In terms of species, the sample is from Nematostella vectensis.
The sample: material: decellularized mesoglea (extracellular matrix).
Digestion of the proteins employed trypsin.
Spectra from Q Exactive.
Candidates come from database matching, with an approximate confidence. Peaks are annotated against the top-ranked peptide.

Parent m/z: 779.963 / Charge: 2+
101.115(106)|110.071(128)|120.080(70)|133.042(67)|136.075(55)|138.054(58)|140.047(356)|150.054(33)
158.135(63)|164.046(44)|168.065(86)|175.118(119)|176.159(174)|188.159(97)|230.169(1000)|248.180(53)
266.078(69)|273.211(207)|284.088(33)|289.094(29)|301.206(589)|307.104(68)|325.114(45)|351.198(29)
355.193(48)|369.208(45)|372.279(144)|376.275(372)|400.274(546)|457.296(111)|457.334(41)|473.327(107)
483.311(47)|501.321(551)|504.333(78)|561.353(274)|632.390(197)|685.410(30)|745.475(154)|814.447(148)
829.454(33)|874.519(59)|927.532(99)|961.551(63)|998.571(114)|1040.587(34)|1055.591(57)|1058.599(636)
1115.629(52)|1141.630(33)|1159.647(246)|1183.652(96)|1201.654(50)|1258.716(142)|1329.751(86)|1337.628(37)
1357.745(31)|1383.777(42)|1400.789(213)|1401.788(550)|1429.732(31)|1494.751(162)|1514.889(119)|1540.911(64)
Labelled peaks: 230.169 = intact tag, 273.211 = a1, 301.206 = b1, 372.279 = a2, 376.275 = y1, 400.274 = b2, 473.327 = a3, 483.311 = b3-H2O, 501.321 = b3, 504.333 = y2, 561.353 = y3, 632.390 = y4, 685.410 = b5, 745.475 = y5, 814.447 = b6, 874.519 = y6, 927.532 = b7, 961.551 = y7, 998.571 = b8, 1040.587 = y8-H2O, 1055.591 = b9, 1058.599 = y8, 1141.630 = y9-H2O, 1159.647 = y9, 1183.652 = b10, 1258.716 = y10
Top candidate: (tmt)-AVTPSELAGQK(tmt) [0.99]
PTMs: a TMT 6/10/11-plex tag on the N-terminus and a TMT 6/10/11-plex tag on K11 | Intensity explained: 63% | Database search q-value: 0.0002 | Observed mass: 1557.911 Da | Residues whose order the peaks leave open: none